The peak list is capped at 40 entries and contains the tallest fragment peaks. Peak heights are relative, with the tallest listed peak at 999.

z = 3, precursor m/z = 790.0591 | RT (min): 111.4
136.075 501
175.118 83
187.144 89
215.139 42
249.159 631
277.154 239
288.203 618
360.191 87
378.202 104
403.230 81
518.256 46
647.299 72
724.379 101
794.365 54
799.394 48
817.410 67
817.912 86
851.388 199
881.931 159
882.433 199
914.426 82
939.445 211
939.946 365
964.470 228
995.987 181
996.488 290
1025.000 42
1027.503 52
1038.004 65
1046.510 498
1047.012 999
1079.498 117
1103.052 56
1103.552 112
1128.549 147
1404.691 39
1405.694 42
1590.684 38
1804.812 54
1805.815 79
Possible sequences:
- YLTLDEADRLVDLGFEDDIR (prob. 99%)
Modifications: none | Molecular formula: C104H162N26O37 | Matched intensity: 92% | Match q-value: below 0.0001 | Protein match: DEAD-box ATP-dependent RNA helicase 35 (RH35, Q9LU46)
Fragment ions:
* 136.075 = imm. Y
* 175.118 = y1
* 187.144 = internal LT-28
* 215.139 = internal LT
* 249.159 = a2
* 277.154 = b2
* 288.203 = y2
* 360.191 = b3-18
* 378.202 = b3
* 403.230 = y3
* 518.256 = y4
* 647.299 = y5
* 724.379 = y12^2+
* 794.365 = y6
* 817.410 = y14^2+
* 817.912 = y14^2+ isotope
* 851.388 = y7
* 881.931 = y15^2+
* 882.433 = y15^2+ isotope
* 939.445 = y16^2+
* 939.946 = y16^2+ isotope
* 964.470 = y8
* 995.987 = y17^2+
* 996.488 = y17^2+ isotope
* 1038.004 = y18-17^2+
* 1046.510 = y18^2+
* 1047.012 = y18^2+ isotope
* 1079.498 = y9
* 1103.052 = y19^2+
* 1103.552 = y19^2+ isotope
* 1404.691 = b12
* 1405.694 = b12 isotope

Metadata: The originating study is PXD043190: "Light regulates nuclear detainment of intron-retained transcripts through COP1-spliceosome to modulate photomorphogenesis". The biological material was derived from Arabidopsis thaliana. Sample details: genotype: DCS2 overexpression (YFP tag); treatment: immunoprecipitation bait DCS2 (YFP tag). Digest: trypsin. Acquired on Orbitrap Fusion with HCD.